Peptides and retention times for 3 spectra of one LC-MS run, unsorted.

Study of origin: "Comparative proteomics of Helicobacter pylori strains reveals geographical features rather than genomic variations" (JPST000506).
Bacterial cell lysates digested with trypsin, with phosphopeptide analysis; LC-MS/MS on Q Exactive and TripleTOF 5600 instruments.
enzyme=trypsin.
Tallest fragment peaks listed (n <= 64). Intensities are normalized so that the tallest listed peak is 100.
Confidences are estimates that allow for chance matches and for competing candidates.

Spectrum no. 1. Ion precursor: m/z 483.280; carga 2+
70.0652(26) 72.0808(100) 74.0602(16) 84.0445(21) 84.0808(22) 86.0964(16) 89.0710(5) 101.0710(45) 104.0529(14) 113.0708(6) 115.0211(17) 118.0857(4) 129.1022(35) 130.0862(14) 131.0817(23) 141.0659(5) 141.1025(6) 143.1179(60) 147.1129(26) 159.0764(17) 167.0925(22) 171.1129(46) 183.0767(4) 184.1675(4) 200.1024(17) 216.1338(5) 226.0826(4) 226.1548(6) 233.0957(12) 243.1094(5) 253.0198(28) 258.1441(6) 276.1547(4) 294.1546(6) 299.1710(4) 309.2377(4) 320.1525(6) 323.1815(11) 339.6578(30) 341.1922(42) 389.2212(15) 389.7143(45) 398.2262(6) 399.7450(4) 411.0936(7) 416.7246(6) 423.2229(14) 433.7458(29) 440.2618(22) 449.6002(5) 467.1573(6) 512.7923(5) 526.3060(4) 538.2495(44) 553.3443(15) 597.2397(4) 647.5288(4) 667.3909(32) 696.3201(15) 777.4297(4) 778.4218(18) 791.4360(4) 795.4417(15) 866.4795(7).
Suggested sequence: VAQNIVH(+57.02)K
Match probability: 0.90
Runners-up: none
Annotation: Imm-V (72.08); Imm-Q-NH3 (84.04); Imm-K-NH3 (84.08); Imm-L/I (86.10); Imm-Q (101.07); y1-H2O (129.10); y1-NH3 (130.09); a2 (143.12); y1 (147.11); b2 (171.11); internal AQ (200.10); internal QN (243.11); internal VH(+57.02) (294.15); b3 (299.17); y2-H2O (323.18); y2 (341.19); y6-NH3++ (389.71); y6++ (398.23); y7++ (433.75); y3 (440.26); y4 (553.34); y5 (667.39); y6-NH3 (778.42); y6 (795.44); y7 (866.48)
Recorded at 77.0 min

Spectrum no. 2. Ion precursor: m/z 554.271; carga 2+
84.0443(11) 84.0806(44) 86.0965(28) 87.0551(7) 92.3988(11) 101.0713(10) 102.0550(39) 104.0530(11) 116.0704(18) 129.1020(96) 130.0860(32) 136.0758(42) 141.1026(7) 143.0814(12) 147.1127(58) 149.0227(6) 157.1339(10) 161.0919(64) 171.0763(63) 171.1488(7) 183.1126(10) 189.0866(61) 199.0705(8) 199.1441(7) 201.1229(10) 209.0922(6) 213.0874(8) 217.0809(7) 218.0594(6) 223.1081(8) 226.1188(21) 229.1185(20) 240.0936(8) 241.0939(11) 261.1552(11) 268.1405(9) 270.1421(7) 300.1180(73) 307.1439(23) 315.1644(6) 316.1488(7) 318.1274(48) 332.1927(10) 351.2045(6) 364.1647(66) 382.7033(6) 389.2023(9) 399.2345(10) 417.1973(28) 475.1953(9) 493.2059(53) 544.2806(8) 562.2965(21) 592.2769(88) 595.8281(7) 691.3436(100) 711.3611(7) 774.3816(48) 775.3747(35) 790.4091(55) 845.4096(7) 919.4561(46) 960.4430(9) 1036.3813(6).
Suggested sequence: TSQ(+0.98)VVVEGC(+57.02)K
Match probability: 0.99
Runners-up: none
Annotation: Imm-E-H2O (84.04); Imm-K-NH3 (84.08); Imm-E (102.06); y1-H2O (129.10); y1-NH3 (130.09); y1 (147.11); a2 (161.09); b2-H2O (171.08); internal VV-CO (171.15); b2 (189.09); internal SQ(+0.98)-H2O (199.07); internal VV (199.14); internal Q(+0.98)V-CO (201.12); internal SQ(+0.98) (217.08); internal GC(+57.02) (218.06); internal Q(+0.98)V (229.12); b3-H2O (300.12); y2 (307.14); internal SQ(+0.98)V (316.15); b3 (318.13); y3 (364.16); a4 (389.20); b4 (417.20); y4-H2O (475.20); y4 (493.21); y5 (592.28); y6 (691.34); y7 (790.41); y8 (919.46)
Recorded at 109.7 min

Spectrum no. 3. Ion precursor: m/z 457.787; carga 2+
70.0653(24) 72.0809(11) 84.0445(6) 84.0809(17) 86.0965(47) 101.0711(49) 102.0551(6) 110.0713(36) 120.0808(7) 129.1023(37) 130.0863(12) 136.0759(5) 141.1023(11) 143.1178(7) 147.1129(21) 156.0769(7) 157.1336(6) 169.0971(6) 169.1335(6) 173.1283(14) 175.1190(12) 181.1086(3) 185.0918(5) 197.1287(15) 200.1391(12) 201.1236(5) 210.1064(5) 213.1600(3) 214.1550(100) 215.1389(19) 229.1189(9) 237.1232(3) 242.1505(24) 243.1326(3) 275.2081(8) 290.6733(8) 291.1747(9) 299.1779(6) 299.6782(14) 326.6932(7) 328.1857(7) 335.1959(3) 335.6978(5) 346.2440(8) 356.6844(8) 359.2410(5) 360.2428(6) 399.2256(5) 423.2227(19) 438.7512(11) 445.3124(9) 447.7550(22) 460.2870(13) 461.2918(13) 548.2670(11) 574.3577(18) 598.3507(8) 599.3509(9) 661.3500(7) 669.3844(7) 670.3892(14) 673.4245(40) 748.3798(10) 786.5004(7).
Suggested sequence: (+57.02)-ALVEVAKK
Match probability: 0.85
Runners-up: none
Annotation: Imm-V (72.08); Imm-E-H2O (84.04); Imm-K-NH3 (84.08); Imm-L/I (86.10); a1 (101.07); Imm-E (102.06); y1-H2O (129.10); y1-NH3 (130.09); y1 (147.11); internal AK (200.14); internal VE-CO (201.12); internal LV (213.16); a2 (214.16); internal VE (229.12); b2 (242.15); y2 (275.21); internal VEV (328.19); y3 (346.24); internal VEVA (399.23); y4 (445.31); y5 (574.36); y6 (673.42); y7 (786.50)
Recorded at 92.7 min